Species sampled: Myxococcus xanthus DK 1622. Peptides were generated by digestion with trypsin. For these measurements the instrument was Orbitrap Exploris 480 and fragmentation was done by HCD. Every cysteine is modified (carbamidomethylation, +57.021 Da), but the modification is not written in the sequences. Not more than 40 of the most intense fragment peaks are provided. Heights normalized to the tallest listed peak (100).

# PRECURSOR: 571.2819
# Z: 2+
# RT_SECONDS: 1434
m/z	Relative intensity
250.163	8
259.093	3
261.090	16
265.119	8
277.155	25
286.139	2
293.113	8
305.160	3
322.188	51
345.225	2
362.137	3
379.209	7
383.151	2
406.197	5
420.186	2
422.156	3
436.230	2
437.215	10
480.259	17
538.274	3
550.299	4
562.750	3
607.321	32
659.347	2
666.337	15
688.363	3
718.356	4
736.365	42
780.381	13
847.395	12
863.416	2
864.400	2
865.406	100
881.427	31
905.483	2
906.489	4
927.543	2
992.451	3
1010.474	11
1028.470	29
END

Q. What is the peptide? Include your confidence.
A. {"LYEEGLDFR": "confident, 99%"}

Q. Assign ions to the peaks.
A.
- 865.406: y7+
- 322.188: y2+
- 736.365: y6+
- 607.321: y5+
- 1028.470: y8+
- 277.155: b2+
- 847.395: y7-H2O+
- 437.215: y3+
- 265.119: int. YE-CO
- 293.113: int. YE
- 406.197: b3+
- 718.356: y6-H2O+
- 550.299: y4+
- 259.093: int. EE
- 305.160: y2-NH3+
- 422.156: int. YEE
- 286.139: int. GLD
- 420.186: y3-NH3+
Probably co-isolated: METNWTFGR (2+), giving b2+ 261.090, b3+ 362.137, y3+ 379.209, y4+ 480.259, y5+ 666.337, y6+ 780.381, y7+ 881.427, y8+ 1010.474